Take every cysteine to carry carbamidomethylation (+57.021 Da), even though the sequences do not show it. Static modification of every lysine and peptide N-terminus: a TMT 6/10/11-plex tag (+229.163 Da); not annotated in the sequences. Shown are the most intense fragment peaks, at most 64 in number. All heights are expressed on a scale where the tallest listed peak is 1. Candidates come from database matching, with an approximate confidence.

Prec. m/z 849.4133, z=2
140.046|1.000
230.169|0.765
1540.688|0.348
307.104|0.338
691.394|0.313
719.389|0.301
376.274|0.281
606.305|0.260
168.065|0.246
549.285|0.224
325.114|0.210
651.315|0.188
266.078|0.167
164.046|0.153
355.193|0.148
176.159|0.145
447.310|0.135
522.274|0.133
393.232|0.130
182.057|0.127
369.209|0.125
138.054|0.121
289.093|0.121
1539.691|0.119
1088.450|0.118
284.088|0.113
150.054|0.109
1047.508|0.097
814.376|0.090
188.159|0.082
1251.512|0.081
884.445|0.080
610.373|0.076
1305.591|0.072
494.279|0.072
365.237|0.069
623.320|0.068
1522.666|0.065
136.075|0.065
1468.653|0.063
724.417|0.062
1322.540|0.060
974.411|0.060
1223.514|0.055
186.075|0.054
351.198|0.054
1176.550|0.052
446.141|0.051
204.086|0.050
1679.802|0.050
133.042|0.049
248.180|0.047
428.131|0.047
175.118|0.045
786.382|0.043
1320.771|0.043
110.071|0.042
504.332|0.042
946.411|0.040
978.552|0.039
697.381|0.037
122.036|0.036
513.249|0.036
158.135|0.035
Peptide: YEEYCNYAK (0.99)
Modified residues: only the fixed ones | Molecular formula: C71[13C]8H114N14[15N]2O23S | Theoretical neutral mass: 1696.8173 Da | Precursor mass error: -3.1 ppm | Explained intensity: 34% | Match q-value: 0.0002 | Protein: Calponin-homology (CH) domain-containing protein (NEMVEDRAFT_v1g211305, A7SF38) | Protein positions: 280-288 | Organism: Nematostella vectensis | Observed mass: 1696.812 Da | Order not fixed by the main ion series: none
Fragment assignments: y(1)+ at 376.27 | y(2)+ at 447.31 | y(3)+ at 610.37 | y(4)+ at 724.42 | y(5)+ at 884.45 | y(6)+ at 1047.51 | y(7)+ at 1176.55 | y(8)+ at 1305.59 | b(1)+ at 393.23 | b(2)+ at 522.27 | b(3)+ at 651.32 | b(4)+ at 814.38 | b(5)+ at 974.41 | b(6)+ at 1088.45 | b(7)+ at 1251.51 | b(8)+ at 1322.54 | a(1)+ at 365.24 | a(2)+ at 494.28 | a(3)+ at 623.32 | a(4)+ at 786.38 | a(5)+ at 946.41 | a(7)+ at 1223.51 | imm C(cam) at 133.04 | imm Y at 136.08 | whole tag at 230.17

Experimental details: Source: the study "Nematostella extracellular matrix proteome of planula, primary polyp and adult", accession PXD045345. The analysed material came from Nematostella vectensis. Recorded for this sample: material: decellularized mesoglea (extracellular matrix). Enzyme used for proteolysis: trypsin. Measurements were performed with Q Exactive as the instrument.